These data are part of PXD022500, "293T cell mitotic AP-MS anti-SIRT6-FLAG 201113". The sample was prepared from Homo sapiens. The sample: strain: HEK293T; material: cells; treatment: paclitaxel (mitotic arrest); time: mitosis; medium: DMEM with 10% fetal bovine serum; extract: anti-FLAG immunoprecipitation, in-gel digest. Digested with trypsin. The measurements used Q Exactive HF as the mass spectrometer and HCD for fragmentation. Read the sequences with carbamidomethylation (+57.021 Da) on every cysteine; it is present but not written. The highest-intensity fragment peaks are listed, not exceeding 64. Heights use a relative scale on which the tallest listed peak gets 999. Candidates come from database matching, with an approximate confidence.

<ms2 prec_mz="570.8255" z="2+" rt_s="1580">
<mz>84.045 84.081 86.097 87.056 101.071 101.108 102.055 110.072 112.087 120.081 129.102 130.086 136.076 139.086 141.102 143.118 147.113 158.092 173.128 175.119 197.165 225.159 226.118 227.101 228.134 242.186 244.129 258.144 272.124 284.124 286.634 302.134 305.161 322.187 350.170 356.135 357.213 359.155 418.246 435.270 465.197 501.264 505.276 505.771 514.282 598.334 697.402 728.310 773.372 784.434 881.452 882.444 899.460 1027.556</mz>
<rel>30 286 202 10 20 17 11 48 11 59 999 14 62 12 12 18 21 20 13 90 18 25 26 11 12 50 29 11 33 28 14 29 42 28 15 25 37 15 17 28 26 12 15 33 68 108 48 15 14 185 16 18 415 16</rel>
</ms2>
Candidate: LKDSVYIFR
Reliability: almost certain
Runners-up: -
Elemental formula: C54H85N13O14; Calculated monoisotopic mass: 1139.6339 Da; Explained intensity: 58%; Bonds covered: 8 of 8; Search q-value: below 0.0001; From protein: General transcription factor 3C polypeptide 5 (GTF3C5, Q9Y5Q8); Protein positions: 388-396; Residues whose order the peaks leave open: none
Peaks accounted for: y7 = 899.460 | imm(K-NH3) = 84.081 | imm(L/I) = 86.097 | y6 = 784.434 | y4 = 598.334 | y1 = 175.119 | y8++ = 514.282 | imm(Y) = 136.076 | imm(F) = 120.081 | b2 = 242.186 | y5 = 697.402 | y2-NH3 = 305.161 | b3 = 357.213 | y8-NH3++ = 505.771 | int. KD = 244.129 | int. DSV = 302.134 | int. DSV-H2O = 284.124 | y2 = 322.187 | y3 = 435.270 | int. DSVY = 465.197 | b2-NH3 = 225.159 | y1-NH3 = 158.092 | y3-NH3 = 418.246 | imm(K) = 101.108 | y7-H2O = 881.452 | y8 = 1027.556 | int. SVY = 350.170 | y8-H2O++ = 505.276 | imm(R-NH3) = 112.087